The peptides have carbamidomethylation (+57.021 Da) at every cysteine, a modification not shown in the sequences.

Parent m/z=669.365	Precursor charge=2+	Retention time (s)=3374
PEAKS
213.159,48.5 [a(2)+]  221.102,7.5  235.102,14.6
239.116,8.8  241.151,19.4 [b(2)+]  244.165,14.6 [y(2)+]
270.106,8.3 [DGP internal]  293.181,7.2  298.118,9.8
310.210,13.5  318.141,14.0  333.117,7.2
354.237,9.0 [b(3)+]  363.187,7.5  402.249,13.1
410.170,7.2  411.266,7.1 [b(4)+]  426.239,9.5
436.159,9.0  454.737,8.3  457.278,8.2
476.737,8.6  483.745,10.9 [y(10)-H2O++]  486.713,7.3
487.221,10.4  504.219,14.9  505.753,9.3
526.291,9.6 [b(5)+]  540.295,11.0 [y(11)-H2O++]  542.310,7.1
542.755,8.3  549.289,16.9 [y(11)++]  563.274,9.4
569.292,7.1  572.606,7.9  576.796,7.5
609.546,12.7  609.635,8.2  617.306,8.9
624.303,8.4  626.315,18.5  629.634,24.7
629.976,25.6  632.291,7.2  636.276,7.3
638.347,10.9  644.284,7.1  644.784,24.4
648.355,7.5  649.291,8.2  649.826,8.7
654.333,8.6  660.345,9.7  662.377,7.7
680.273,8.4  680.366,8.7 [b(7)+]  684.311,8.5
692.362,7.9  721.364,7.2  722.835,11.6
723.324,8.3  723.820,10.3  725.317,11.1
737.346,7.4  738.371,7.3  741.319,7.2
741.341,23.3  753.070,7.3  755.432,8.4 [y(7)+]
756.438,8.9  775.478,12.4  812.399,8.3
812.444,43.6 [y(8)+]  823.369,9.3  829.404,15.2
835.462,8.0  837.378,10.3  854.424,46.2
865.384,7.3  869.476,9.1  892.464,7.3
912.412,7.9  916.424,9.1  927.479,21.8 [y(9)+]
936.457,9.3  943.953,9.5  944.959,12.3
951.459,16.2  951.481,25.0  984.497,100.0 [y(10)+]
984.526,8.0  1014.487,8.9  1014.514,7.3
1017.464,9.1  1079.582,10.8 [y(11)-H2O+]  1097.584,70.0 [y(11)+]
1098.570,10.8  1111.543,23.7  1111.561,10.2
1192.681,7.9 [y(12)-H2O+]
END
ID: (+26)-TLLGDGPVVTDPK (likely, 70%)
Observed mass: 1336.715 Da

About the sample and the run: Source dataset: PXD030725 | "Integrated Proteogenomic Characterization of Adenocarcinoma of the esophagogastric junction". The origin of the sample is Homo sapiens. Recorded for this sample: material: esophagogastric junction tissue. Digestion of the proteins employed trypsin. Measured on autoflex.